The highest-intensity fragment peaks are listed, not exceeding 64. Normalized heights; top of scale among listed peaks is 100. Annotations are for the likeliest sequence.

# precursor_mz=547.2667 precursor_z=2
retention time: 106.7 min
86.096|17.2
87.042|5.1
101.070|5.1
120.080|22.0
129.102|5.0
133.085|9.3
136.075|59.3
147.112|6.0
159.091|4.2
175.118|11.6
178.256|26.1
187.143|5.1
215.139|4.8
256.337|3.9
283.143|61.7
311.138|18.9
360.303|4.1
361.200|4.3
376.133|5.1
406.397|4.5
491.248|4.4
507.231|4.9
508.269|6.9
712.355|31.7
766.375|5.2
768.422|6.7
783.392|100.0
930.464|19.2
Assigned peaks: y1 +R (175.118); y2 +W (361.200); y3 +F (508.269); y5 +GF (712.355); y6 +A (783.392); y7 +F (930.464); b2 +YF (311.138); y3-NH3 (491.248); y6-NH3 (766.375); a2 (283.143); imm F (120.080); imm Y (136.075); imm W (159.091)
Peptide matches:
1. YFAGFFWR (99%)
PTMs: none | Theoretical neutral mass: 1092.5181 Da | Matched intensity: 76% | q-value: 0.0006 | Precursor neutral mass: 1092.519 Da | Stretches of unproven order: G4-F5

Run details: Experimental condition: organism: Saccharomyces cerevisiae. The protein sample was treated with trypsin for digestion. MS2 fragmentation method: HCD.